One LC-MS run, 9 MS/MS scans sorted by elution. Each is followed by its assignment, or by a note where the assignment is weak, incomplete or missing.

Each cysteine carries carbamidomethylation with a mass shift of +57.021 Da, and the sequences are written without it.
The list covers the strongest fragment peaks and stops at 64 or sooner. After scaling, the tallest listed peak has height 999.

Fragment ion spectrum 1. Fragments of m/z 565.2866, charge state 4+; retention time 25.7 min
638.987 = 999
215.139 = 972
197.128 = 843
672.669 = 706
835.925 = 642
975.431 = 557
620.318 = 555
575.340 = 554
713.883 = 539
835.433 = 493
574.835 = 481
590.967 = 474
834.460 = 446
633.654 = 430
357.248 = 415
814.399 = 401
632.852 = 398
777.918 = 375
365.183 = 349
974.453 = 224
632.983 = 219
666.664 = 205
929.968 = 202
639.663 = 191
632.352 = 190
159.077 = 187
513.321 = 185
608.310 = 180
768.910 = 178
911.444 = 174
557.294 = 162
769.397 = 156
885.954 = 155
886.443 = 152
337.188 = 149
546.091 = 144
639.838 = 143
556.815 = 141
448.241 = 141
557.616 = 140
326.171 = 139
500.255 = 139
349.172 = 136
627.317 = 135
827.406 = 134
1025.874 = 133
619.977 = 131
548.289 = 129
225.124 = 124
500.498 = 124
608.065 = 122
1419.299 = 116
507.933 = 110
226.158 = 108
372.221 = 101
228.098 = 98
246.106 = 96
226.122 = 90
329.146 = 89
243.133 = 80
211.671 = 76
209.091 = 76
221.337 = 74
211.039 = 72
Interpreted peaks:
  159.08 TG internal
  215.14 a2+
  225.12 b2-H2O+
  226.16 KP internal
  243.13 b2+
  326.17 b3-H2O+
  357.25 y3+
  557.29 y14+++
  574.84 y10++
  575.34 y10++ isotope
  590.97 y15+++
  619.98 y16+++
  632.35 y11++
  638.99 y17+++
  672.67 y18+++
  713.88 y12++
  768.91 y13-H2O++
  769.40 y13-NH3++
  777.92 y13++
  835.43 y14++
  885.95 y15++
Best candidate: ELTGSTDQYDQRHAGNKPIK [99%]
PTMs: none
Monoisotopic mass: 2257.1087 Da
Taxon: Homo sapiens
Observed mass: 2257.117 Da
Order not fixed by the main ion series: E1-L2, Q11-K17, P18-K20

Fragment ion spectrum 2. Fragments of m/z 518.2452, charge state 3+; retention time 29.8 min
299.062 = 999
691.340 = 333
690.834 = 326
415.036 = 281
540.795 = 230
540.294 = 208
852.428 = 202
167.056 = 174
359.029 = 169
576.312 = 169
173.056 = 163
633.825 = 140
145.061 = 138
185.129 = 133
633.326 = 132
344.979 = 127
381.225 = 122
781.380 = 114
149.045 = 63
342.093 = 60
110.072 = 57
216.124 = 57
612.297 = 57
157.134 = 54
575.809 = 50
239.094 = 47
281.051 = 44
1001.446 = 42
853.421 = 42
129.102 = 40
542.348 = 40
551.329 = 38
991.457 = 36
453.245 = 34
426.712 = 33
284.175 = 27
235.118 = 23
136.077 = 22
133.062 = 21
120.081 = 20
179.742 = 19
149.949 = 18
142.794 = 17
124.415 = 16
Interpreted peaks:
  110.07 immonium H
  129.10 y1-H2O+
  145.06 a1+
  173.06 b1+
  284.18 y2+
  381.23 y3+
  540.29 y9++
  540.80 y9++ isotope
  575.81 y10++
  612.30 y5+
  633.33 y11++
  633.83 y11++ isotope
  690.83 y12++
  691.34 y12++ isotope
Best candidate: (+43.01)-EDDAPRTIACPHK [99%]
PTMs: carbamylation on the N-terminus
Monoisotopic mass: 1551.7100 Da
Taxon: Homo sapiens
Observed mass: 1551.714 Da
Order not fixed by the main ion series: P5-I8, A9-C10, H12-K13

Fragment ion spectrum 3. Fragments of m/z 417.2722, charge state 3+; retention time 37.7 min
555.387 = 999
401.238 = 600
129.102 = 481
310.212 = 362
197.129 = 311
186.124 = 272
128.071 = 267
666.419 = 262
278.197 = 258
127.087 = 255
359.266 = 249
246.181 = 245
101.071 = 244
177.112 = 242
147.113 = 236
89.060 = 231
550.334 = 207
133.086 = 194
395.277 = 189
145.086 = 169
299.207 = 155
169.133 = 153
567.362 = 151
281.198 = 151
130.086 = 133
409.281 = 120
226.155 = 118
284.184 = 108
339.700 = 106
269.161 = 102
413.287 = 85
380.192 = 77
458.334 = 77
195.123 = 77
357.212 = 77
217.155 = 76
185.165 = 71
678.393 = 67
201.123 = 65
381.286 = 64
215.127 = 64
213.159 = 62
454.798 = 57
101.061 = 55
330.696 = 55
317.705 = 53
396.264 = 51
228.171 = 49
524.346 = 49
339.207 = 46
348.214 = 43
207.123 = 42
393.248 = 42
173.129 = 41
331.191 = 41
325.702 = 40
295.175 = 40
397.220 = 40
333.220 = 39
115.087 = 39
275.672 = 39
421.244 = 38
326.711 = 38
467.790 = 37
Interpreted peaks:
  101.07 immonium Q
  129.10 y1-H2O+
  130.09 y1-NH3+
  147.11 y1+
  228.17 y2-H2O+
  246.18 y2+
  275.67 b5-NH3++
  278.20 y5++
  284.18 b5++
  310.21 PVI internal
  339.21 b6-H2O++
  339.70 b6-NH3++
  348.21 b6++
  359.27 y3+
  409.28 PVIV internal
  454.80 y8++
  458.33 y4+
  550.33 b5-NH3+
  555.39 y5+
  567.36 b5+
  666.42 y6-NH3+
  678.39 b6-NH3+
Best candidate: (+43.01)-GKLPKQPVIVK [50%]; or GKLPK(+43.01)QPVIVK [45%]
Taxon: Homo sapiens
Observed mass: 1248.795 Da

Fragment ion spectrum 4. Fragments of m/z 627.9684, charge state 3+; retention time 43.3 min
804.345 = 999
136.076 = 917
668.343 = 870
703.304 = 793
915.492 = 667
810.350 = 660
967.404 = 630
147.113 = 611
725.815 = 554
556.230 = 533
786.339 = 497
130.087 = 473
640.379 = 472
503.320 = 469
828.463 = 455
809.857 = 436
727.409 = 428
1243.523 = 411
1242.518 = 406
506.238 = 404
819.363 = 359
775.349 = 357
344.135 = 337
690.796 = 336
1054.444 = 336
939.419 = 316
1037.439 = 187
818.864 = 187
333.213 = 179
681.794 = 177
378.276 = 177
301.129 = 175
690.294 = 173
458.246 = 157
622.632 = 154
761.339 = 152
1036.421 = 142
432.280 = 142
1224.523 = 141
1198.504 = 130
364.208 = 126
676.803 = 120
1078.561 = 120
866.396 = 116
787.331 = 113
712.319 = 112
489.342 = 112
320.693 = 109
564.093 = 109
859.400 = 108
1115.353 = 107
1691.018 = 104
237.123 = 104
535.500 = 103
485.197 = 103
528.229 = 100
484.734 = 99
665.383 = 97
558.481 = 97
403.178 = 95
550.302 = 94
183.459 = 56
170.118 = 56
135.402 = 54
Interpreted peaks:
  130.09 y1-NH3+
  136.08 immonium Y
  147.11 y1+
  320.69 y6++
  333.21 y3+
  364.21 y7++
  432.28 y4+
  458.25 y9++
  485.20 b4+
  503.32 y5+
  556.23 b5+
  640.38 y6+
  690.29 b12++
  703.30 b6+
  725.82 b13++
  727.41 y7+
  775.35 b14++
  786.34 b7-H2O+
  787.33 b7-NH3+
  804.35 b7+
  809.86 b15-H2O++
  810.35 b15-NH3++
  818.86 b15++
  819.36 b15++ isotope
  828.46 y8+
  859.40 b16-H2O++
  915.49 y9+
  939.42 a8+
  967.40 b8+
  1036.42 b9-H2O+
  1054.44 b9+
  1078.56 y10+
  1224.52 b11-H2O+
  1242.52 b11+
  1243.52 b11+ isotope
Best candidate: (-17.03)-QCGRAFTYSTSHAVSVK [99%]
PTMs: cyclisation to pyroglutamate on the N-terminus
Monoisotopic mass: 1880.8839 Da
Taxon: Homo sapiens
Observed mass: 1880.883 Da
Order not fixed by the main ion series: Q1-R4

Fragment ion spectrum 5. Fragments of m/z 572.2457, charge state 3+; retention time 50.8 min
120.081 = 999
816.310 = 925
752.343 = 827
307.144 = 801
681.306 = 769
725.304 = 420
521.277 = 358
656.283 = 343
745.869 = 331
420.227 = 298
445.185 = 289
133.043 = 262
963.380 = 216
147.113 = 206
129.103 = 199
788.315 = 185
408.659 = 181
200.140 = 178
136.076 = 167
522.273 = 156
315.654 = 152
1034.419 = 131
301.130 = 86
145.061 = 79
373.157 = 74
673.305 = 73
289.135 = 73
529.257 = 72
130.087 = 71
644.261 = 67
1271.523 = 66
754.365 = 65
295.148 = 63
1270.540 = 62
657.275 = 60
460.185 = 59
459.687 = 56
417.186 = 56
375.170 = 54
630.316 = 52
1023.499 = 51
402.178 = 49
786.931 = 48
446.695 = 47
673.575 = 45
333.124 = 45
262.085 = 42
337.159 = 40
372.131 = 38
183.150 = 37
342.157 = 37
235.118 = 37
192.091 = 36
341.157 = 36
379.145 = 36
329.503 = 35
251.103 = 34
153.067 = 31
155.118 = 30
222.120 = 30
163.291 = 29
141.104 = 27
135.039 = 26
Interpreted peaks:
  120.08 immonium F
  129.10 y1-H2O+
  130.09 y1-NH3+
  133.04 immonium C(cam)
  136.08 immonium Y
  145.06 b1+
  147.11 y1+
  235.12 HP internal
  262.09 CT internal
  289.14 y2-H2O+
  301.13 YH internal
  307.14 y2+
  333.12 ACT internal
  341.16 y5++
  372.13 PNC internal
  375.17 CTI internal
  379.15 CFA internal
  408.66 b6++
  417.19 a3+
  420.23 y3+
  445.19 b3+
  521.28 y4+
  656.28 b5+
  681.31 y5+
  752.34 y6+
  788.32 a6+
  816.31 b6+
  963.38 b7+
  1034.42 b8+
  1270.54 y10+
Best candidate: (+43.01)-TYHPNCFACTICK [99%]
PTMs: carbamylation on the N-terminus
Monoisotopic mass: 1713.7062 Da
Taxon: Homo sapiens
Observed mass: 1713.715 Da
Order not fixed by the main ion series: Y2-H3, P4-N5

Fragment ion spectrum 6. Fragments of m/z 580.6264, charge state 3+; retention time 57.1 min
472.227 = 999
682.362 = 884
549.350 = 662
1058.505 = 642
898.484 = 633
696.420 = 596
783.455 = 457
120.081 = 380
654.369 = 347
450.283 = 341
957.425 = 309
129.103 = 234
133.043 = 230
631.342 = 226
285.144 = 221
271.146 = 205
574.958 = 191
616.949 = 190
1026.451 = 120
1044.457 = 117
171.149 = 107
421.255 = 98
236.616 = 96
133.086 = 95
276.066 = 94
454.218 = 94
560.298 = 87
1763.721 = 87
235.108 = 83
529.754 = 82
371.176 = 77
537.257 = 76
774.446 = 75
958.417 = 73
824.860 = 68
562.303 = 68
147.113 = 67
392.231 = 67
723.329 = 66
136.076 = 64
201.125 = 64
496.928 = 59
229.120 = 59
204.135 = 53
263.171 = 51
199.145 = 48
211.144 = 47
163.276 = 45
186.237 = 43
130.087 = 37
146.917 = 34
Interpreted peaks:
  120.08 immonium F
  129.10 y1-H2O+
  130.09 y1-NH3+
  133.04 immonium C(cam)
  147.11 y1+
  211.14 PL internal
  235.11 SF internal
  236.62 b4++
  276.07 CD internal
  285.14 b5++
  371.18 b3+
  392.23 y6++
  450.28 y3+
  454.22 b4-H2O+
  472.23 b4+
  529.75 y8++
  549.35 y4+
  574.96 parent-NH3+++
  654.37 a6+
  682.36 b6+
  696.42 y5+
  783.46 y6+
  898.48 y7+
  957.43 b8+
  1026.45 b9-H2O+
  1044.46 b9+
  1058.51 y8+
Best candidate: (+43.01)-GRNTPLCDSFVFRK [99%]
PTMs: carbamylation on the N-terminus
Monoisotopic mass: 1738.8573 Da
Taxon: Homo sapiens
Observed mass: 1738.857 Da
Order not fixed by the main ion series: G1-N3, F12-R13

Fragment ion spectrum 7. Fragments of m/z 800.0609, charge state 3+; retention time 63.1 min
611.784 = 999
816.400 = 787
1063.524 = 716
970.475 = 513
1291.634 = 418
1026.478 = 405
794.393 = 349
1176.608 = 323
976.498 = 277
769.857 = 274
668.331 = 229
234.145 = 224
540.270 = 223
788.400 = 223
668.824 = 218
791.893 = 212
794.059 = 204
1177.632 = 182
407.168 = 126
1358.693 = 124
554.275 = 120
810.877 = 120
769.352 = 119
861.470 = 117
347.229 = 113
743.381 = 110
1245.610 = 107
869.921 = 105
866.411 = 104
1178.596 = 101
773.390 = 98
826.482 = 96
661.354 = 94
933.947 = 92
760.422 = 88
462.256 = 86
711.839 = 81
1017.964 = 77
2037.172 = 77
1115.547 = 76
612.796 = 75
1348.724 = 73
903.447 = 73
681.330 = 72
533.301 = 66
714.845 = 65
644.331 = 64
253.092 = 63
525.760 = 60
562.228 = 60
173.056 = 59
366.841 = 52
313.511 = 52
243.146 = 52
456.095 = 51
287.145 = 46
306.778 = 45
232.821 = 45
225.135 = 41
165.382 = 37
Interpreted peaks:
  173.06 b1+
  234.15 y2+
  253.09 HD internal
  287.15 b4++
  347.23 y3+
  407.17 PGHD internal
  462.26 y4+
  533.30 y5+
  554.28 b10++
  611.78 b11++
  644.33 y6-NH3+
  661.35 y6+
  668.33 b12++
  711.84 b13++
  714.85 y13++
  743.38 y7-NH3+
  760.42 y7+
  769.35 b14++
  791.89 y15++
  794.06 parent-H2O+++
  794.39 parent-NH3+++
  810.88 b15-H2O++
  816.40 b7+
  861.47 y8+
  970.48 b9+
  976.50 y9+
  1017.96 b19-NH3++
  1026.48 b19++
  1063.52 y10+
  1176.61 y11+
  1291.63 y12+
Best candidate: (+43.01)-EFPRTAAPGHDLSDTVQADLSK [99%]
PTMs: carbamylation on the N-terminus
Monoisotopic mass: 2397.1561 Da
Taxon: Homo sapiens
Observed mass: 2397.161 Da
Order not fixed by the main ion series: F2-R4, T5-A7, P8-G9, S21-K22

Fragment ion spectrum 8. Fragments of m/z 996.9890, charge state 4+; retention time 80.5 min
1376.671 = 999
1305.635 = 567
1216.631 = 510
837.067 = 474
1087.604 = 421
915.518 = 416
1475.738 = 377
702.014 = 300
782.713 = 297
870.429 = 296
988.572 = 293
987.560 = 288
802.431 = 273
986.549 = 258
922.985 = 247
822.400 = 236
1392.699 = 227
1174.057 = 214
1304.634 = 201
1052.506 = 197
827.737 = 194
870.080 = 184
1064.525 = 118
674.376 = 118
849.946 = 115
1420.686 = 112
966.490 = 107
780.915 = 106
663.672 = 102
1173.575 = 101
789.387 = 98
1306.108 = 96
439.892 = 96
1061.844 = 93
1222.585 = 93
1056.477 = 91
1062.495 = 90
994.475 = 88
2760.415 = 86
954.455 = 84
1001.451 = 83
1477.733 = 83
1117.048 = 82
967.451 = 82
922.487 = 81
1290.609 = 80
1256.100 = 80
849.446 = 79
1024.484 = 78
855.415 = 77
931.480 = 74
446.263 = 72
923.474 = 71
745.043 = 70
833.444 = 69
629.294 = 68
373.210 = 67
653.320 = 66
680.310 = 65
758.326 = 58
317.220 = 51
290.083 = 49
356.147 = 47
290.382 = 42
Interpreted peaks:
  290.08 CE internal
  317.22 y3+
  446.26 y4+
  663.67 b17+++
  674.38 y6+
  702.01 b18+++
  780.92 b14++
  782.71 b21+++
  802.43 y7+
  837.07 b22+++
  849.45 b15++
  849.95 b15++ isotope
  870.08 b23+++
  915.52 y8+
  986.55 y9+
  987.56 y9+ isotope
  988.57 y9+ 2nd isotope
  1052.51 b18++
  1062.50 y19++
  1087.60 y10+
  1173.58 b21++
  1216.63 y11+
  1304.63 b23++
  1376.67 y12+
  1420.69 y25-H2O++
  1475.74 y13+
Best candidate: DNIRLRSSPSFSSLHYQDAGNYVCETALQEVEGLK at M+1 [90%]
PTMs: only the fixed ones
Monoisotopic mass: 3982.9119 Da
Taxon: Homo sapiens
Observed mass: 3983.927 Da (M+1 peak)
Order not fixed by the main ion series: D1-L14, A19-N21, E30-V31, G33-K35

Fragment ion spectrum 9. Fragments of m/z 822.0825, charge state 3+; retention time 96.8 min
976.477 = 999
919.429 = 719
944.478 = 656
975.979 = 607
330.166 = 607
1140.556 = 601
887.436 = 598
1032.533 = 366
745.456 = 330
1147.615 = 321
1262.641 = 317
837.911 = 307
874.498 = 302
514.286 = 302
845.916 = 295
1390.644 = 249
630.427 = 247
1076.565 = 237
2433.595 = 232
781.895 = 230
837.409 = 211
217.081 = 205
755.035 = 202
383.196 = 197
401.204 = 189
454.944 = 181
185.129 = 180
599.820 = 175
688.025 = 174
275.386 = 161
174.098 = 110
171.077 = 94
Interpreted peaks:
  185.13 b2+
  217.08 SE internal
  330.17 SEI internal
  383.20 b4-H2O+
  401.20 b4+
  514.29 b5+
  630.43 y5+
  745.46 y6+
  781.90 y13++
  837.41 y14-NH3++
  837.91 y14-NH3++ isotope
  845.92 y14++
  874.50 y7+
  887.44 y15-CH4SO++
  919.43 y15++
  975.98 y16++
  976.48 y16++ isotope
  1032.53 y17++
  1076.57 y9+
  1140.56 y19++
  1147.62 y10+
  1262.64 y11+
Best candidate: LASEILM(+15.99)QNWDAAMEDLTRLK [99%]
PTMs: oxidation on M7
Monoisotopic mass: 2463.2138 Da
Taxon: Homo sapiens
Observed mass: 2463.226 Da
Order not fixed by the main ion series: L1-A2, S3-E4, N9-W10, A13-M14, L17-K21

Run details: organism=Homo sapiens. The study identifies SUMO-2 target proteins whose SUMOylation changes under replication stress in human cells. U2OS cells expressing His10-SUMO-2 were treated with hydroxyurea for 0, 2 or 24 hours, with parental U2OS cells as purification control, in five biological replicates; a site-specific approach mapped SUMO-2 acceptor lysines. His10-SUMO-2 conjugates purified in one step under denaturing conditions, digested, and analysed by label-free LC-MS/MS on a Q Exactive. Protease for the digest: trypsin. Fragmentation by HCD.